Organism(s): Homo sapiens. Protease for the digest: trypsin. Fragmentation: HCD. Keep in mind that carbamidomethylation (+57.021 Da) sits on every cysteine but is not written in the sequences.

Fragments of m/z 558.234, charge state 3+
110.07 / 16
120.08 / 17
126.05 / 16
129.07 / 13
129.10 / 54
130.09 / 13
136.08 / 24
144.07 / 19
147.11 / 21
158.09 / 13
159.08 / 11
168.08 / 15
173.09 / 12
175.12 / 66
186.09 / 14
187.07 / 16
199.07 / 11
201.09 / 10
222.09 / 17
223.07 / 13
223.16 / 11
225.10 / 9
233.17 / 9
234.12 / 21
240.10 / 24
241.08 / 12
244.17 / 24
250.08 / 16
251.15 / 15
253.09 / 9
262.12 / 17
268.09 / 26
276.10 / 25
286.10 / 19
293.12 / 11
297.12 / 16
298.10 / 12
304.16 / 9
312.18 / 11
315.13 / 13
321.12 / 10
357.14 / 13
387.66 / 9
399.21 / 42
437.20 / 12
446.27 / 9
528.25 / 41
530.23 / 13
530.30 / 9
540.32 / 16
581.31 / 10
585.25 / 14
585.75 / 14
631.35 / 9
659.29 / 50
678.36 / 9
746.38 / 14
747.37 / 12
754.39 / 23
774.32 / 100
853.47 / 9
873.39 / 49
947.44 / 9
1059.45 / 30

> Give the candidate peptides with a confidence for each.
(ac)-ENAEQGEVDMESHR, almost certain

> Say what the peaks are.
110.07: imm. H
144.07: a1
158.09: y1-NH3
159.08: internal GE-CO
173.09: internal AE-CO
175.12: y1
186.09: internal NA
187.07: internal GE
201.09: internal AE
225.10: internal SH
268.09: b2-H2O
286.10: b2
297.12: internal NAE-H2O
312.18: y2
315.13: internal NAE
357.14: b3
387.66: y6++
399.21: y3
437.20: y7++
528.25: y4
530.23: y9++
585.25: y10-H2O++
585.75: y10-NH3++
659.29: y5
774.32: y6
873.39: y7
1059.45: y9